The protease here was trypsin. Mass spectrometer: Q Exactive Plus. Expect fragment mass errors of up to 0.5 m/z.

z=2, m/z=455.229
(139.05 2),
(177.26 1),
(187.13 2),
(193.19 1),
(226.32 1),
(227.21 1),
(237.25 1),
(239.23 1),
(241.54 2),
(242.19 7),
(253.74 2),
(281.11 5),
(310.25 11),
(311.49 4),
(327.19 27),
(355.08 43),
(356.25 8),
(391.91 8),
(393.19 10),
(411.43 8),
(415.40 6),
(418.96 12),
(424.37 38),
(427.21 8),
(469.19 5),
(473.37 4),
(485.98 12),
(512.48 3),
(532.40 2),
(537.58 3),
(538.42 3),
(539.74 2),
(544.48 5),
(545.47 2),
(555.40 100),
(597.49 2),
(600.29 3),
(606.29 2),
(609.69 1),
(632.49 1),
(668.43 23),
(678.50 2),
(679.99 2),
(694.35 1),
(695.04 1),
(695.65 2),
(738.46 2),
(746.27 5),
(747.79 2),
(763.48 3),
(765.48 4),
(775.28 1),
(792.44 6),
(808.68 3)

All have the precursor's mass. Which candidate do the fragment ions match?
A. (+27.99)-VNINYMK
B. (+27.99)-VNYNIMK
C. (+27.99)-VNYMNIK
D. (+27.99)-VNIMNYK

D

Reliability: 90%
Identified fragments: 242.19 -> b(2); 310.25 -> y(2); 327.19 -> a(3); 355.08 -> b(3); 356.25 -> b(3) isotope; 391.91 -> y(6) 2+; 424.37 -> y(3); 469.19 -> b(4)-NH3; 555.40 -> y(4); 600.29 -> b(5); 668.43 -> y(5); 746.27 -> b(6)-NH3; 763.48 -> b(6); 765.48 -> y(6)-NH3